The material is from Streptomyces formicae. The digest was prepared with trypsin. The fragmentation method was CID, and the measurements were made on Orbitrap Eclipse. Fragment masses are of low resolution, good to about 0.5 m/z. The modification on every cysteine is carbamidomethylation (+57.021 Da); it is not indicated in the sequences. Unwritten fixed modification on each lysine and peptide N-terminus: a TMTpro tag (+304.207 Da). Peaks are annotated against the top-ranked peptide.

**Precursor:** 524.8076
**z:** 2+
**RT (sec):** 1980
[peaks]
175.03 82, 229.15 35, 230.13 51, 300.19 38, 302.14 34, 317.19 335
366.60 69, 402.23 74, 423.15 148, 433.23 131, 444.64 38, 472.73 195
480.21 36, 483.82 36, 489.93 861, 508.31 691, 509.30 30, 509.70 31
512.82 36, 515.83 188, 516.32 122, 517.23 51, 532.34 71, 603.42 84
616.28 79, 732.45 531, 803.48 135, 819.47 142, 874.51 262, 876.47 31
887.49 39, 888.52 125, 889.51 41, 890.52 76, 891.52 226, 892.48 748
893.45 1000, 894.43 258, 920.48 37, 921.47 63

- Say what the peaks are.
  175.03 y1, 317.19 y3, 616.28 y6, 433.23 b1, 532.34 b2, 603.42 b3, 732.45 b4, 803.48 b5, 874.51 b6, 229.15 y2-NH3, 300.19 y3-NH3, 515.83 precursor-H2O++

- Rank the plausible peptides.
  QVAEAAR
Conf.: 99%

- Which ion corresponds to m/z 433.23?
  Peak m/z 433.23 -> b1: the first residue (Q), charge 1+.

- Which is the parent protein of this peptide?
  Butyryl-CoA dehydrogenase (KY5_5837, A0A291QHD7), residues 21 to 27 (other genes whose proteins hold it: 2).

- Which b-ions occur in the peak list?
  b1, b2, b3, b4, b5 and b6.

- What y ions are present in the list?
  y1, y3 and y6.